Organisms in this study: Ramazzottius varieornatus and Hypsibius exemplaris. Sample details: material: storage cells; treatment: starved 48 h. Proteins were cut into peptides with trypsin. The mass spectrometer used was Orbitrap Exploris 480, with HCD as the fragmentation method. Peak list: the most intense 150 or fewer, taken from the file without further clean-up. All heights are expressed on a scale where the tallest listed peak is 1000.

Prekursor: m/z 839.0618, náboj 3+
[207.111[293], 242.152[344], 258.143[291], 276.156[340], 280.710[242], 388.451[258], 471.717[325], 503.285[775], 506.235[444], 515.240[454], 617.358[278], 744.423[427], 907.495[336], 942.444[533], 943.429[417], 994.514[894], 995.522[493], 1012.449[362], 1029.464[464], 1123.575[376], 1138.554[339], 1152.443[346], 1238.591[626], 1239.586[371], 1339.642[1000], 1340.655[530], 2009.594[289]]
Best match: IQGRDSNGNSFTDESYQINIEK (high)
Mass error: +0.5 ppm; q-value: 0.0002; Species: Ramazzottius varieornatus
Fragment assignments: 242.152 (b2) | 258.143 (y2-H2O) | 276.156 (y2) | 471.717 (b9(2+)) | 503.285 (y4) | 506.235 (b10-H2O(2+)) | 515.240 (b10(2+)) | 744.423 (y6) | 907.495 (y7) | 942.444 (b9) | 994.514 (y8) | 995.522 (y8+i) | 1012.449 (b10-NH3) | 1029.464 (b10) | 1123.575 (y9) | 1238.591 (y10) | 1239.586 (y10+i) | 1339.642 (y11) | 1340.655 (y11+i)